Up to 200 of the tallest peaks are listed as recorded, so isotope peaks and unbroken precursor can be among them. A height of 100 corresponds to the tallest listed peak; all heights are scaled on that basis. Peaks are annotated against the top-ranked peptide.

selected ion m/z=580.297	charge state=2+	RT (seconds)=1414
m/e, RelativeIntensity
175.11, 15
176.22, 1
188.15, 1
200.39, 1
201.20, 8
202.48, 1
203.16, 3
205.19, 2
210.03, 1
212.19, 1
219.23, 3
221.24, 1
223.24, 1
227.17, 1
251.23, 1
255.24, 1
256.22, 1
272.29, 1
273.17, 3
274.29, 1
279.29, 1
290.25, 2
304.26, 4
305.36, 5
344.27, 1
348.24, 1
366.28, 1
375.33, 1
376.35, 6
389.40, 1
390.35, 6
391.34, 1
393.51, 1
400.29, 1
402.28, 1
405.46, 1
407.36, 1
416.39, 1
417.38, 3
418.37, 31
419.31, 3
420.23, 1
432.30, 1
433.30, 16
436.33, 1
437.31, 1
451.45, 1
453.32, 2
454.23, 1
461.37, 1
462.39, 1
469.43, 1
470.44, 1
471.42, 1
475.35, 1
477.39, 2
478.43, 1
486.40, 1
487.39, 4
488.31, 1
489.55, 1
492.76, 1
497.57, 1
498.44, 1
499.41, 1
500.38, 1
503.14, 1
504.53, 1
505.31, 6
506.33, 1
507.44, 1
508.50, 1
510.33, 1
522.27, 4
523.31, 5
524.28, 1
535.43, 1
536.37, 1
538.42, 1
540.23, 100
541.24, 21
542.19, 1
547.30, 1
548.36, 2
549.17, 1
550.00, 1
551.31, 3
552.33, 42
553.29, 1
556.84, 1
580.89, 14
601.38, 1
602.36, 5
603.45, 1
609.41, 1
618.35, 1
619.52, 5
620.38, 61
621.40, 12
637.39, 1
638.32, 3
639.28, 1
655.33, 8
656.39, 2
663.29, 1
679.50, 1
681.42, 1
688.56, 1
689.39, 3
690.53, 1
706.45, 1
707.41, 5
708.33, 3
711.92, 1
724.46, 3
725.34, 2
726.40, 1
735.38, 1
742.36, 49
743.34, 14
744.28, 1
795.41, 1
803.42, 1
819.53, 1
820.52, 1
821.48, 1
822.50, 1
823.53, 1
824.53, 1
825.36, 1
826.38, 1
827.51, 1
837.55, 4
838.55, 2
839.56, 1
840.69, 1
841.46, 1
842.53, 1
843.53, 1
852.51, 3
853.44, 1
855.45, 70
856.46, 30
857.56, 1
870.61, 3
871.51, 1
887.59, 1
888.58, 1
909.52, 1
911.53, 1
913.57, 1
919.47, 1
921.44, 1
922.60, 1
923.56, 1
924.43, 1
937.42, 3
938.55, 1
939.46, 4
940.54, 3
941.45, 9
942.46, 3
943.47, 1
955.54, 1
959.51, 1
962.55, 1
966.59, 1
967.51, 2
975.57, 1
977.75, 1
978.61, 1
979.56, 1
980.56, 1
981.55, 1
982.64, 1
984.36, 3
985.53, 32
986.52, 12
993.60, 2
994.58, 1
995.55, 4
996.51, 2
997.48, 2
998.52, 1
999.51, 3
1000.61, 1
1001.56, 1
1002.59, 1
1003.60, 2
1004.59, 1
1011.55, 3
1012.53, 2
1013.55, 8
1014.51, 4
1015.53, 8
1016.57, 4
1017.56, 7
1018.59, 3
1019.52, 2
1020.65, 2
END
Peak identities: y1 (175.11), y2 (290.25), y3 (453.32), y4 (540.23), y5 (655.33), y6 (742.36), b1 (418.37), b2 (505.31), b3 (620.38), b4 (707.41), b5 (870.61), b6 (985.53), y2-17 (273.17), y4-18 (522.27), y4-17 (523.31), y5-17 (638.32), b2-18 (487.39), b3-18 (602.36), b4-18 (689.39), b5-18 (852.51), a1 (390.35), b1 iso1 (419.31), y3 iso1 (454.23), b2-18 iso1 (488.31), b2 iso1 (506.33), y4-17 iso1 (524.28), y4 iso1 (541.24), b3-18 iso1 (603.45), b3 iso1 (621.40), y5-17 iso1 (639.28), y5 iso1 (656.39), b4-18 iso1 (690.53), b4 iso1 (708.33), y6 iso1 (743.34), b5-18 iso1 (853.44), b5 iso1 (871.51), b6 iso1 (986.52)
Proposed sequence: [iTRAQ8plex]-LSDSYDR
ID confidence: 99%
Not ruled out: none found
Modifications: an iTRAQ 8-plex tag on the N-terminus
Molecular formula: C42[13C]7H78N13[15N]O18
Explained intensity: 52%
Backbone bonds with an ion: 6 of 6

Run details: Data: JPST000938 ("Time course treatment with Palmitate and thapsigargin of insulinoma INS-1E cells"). The origin of the sample is Rattus rattus. Digestion of the proteins employed trypsin. The instrument in this experiment was LTQ Orbitrap Velos; ions were fragmented by CID. Expect fragment mass errors of up to 0.5 m/z.